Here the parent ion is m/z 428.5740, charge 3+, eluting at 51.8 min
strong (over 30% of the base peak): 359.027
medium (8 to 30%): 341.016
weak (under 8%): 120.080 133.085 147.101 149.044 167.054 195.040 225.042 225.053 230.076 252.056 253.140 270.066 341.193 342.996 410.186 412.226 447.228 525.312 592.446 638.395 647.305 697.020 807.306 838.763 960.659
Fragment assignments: 341.193 -> y3; 412.226 -> y4; 525.312 -> y5; 638.395 -> y6; 230.076 -> b2; 120.080 -> imm. F
Matches:
1) DNVFAVILAHGK, probability 0.90
Calculated mass: 1282.7034 Da
Matched intensity: 9%
Bonds covered: 5 of 11
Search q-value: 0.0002
Observed mass: 1282.700 Da

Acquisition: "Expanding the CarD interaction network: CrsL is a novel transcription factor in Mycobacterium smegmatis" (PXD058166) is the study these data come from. The sample analysed here came from Mycolicibacterium smegmatis. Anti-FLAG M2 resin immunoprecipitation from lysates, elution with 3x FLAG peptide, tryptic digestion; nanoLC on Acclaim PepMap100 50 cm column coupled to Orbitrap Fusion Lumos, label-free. Sample details: material: cells; genotype: wild type (untagged); time: stationary phase (24 h); medium: Middlebrook 7H9 with 0.2% glycerol and 0.05% Tween 80; extract: anti-FLAG immunoprecipitation eluate. Protein cleavage by trypsin. How were the spectra acquired? On Orbitrap Fusion Lumos, using HCD.